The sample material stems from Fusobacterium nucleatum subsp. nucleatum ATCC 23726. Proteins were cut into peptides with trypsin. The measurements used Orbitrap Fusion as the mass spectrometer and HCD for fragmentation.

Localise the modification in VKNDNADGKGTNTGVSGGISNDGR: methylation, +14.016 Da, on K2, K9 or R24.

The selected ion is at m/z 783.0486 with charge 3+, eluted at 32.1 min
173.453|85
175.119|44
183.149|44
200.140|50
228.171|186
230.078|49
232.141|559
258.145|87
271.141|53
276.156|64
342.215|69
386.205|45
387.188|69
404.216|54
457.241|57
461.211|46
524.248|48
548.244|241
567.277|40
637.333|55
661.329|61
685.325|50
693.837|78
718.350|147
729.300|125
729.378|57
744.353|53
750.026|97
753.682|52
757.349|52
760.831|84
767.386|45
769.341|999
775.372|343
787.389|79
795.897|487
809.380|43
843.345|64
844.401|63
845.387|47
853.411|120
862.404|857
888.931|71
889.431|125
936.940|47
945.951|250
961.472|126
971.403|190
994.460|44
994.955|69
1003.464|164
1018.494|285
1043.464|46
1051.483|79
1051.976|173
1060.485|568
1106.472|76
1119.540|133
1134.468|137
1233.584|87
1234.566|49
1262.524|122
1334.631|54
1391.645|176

K9 is the modified position, so the peptide reads VKNDNADGK[+14.0157]GTNTGVSGGISNDGR. The observation of y17++ at 795.897, y20++ at 945.951 and y22++ at 1060.485 is consistent with K9 and inconsistent with K2. Evidence: y2+ at 232.141, y8+ at 775.372 and y9+ at 862.404. Fits K9. Does not fit R24.

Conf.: 0.90
Explained peaks:
* 175.119 = y1+
* 200.140 = int(GK[+14.0157])
* 228.171 = b2+
* 230.078 = int(ND)
* 232.141 = y2+
* 258.145 = int(TGV)
* 342.215 = b3+
* 386.205 = int(ADGK[+14.0157])
* 457.241 = b4+
* 461.211 = y4+
* 548.244 = y5+
* 661.329 = y6+
* 685.325 = b14-NH3++
* 693.837 = b14++
* 718.350 = y7+
* 750.026 = y23+++
* 757.349 = b7+
* 767.386 = y16++
* 775.372 = y8+
* 787.389 = y17-NH3++
* 795.897 = y17++
* 853.411 = y18++
* 862.404 = y9+
* 888.931 = y19++
* 889.431 = y19++ isotope
* 936.940 = y20-H2O++
* 945.951 = y20++
* 961.472 = y10+
* 994.460 = y21-H2O++
* 994.955 = y21-NH3++
* 1003.464 = y21++
* 1018.494 = y11+
* 1051.483 = y22-H2O++
* 1051.976 = y22-NH3++
* 1060.485 = y22++
* 1119.540 = y12+
* 1233.584 = y13+
* 1334.631 = y14+
* 1391.645 = y15+